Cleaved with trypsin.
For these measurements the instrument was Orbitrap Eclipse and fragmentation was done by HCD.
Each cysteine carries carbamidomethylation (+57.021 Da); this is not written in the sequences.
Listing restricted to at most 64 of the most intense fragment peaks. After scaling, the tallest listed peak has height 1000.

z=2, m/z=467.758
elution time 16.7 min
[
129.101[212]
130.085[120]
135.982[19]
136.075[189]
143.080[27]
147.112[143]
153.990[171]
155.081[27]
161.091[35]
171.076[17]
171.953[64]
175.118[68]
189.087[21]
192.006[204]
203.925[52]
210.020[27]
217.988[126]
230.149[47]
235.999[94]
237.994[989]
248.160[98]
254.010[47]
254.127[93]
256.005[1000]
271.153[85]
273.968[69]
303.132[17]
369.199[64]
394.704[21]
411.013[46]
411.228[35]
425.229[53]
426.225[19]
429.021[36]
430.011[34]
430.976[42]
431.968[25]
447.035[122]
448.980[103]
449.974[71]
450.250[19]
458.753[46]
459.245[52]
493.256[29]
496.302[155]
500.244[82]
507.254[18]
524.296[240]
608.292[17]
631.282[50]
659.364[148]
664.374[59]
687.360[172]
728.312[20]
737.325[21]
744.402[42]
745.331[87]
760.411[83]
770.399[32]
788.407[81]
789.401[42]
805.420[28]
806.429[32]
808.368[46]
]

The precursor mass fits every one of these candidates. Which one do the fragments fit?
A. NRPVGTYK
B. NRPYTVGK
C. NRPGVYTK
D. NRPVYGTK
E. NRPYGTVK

The peptide is NRPGVYTK (C). How many b and y ions match? 7 for A, 5 for B, 10 for C, 7 for D and 5 for E.

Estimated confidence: 0.99
Fragment ions: 129.101 y1-18 | 130.085 y1-17 | 136.075 Imm-Y | 147.112 y1 | 230.149 y2-18 | 248.160 y2 | 254.127 b2-17 | 271.153 b2 | 394.704 b7^2+ | 411.228 y3 | 425.229 b4 | 458.753 prec-18^2+ | 459.245 prec-17^2+ | 496.302 a5 | 524.296 b5 | 659.364 a6 | 664.374 y6 | 687.360 b6 | 760.411 a7 | 770.399 b7-18 | 788.407 b7